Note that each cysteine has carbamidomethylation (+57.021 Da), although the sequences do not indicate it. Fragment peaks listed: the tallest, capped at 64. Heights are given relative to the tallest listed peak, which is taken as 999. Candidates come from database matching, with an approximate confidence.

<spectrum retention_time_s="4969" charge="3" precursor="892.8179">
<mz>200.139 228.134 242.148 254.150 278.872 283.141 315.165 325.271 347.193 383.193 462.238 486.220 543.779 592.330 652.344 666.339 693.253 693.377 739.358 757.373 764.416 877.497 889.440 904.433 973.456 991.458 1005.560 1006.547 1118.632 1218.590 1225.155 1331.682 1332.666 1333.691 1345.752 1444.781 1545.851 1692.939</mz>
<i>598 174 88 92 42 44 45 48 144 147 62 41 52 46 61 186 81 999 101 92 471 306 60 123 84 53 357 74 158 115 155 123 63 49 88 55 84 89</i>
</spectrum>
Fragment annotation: 693.377 is y7, 347.193 is y7++, 764.416 is y8 +A, 877.497 is y9 +L, 1005.560 is y10 +Q, 1118.632 is y11 +L, 1345.752 is y13 +NL, 1692.939 is y16 +FSL, 1225.155 is y24++, 228.134 is b2 +NI, 1218.590 is b12, 1331.682 is b13 +L, 200.139 is a2, 242.148 is int LQ, 254.150 is int PGV, 283.141 is int APGG, 315.165 is int SLN, 383.193 is int PGVE
Rank 1: NIPGVETSSVFSLNLLQLAPGGHLGR
Chance of being right: 90%
Theoretical neutral mass: 2675.4395 Da | Cleavages seen: 9 of 25 | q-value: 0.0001 | From protein: Large ribosomal subunit protein uL4 (ASPBRDRAFT_45745, A0A1L9UCZ0) | Position in protein: 186-211 | Species: Aspergillus brasiliensis | Order not shown by the fragments: N1-I2, P3-V10, F11-S12, N14-L15, P20-R26

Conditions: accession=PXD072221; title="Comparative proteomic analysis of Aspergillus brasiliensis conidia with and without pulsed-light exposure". The sample is from Aspergillus brasiliensis CBS 101740. Conditions of this sample: strain: CBS 101740; material: conidia; treatment: untreated control; dose: 0 J/cm2. Cleavage enzyme: trypsin. The instrument was Q Exactive HF.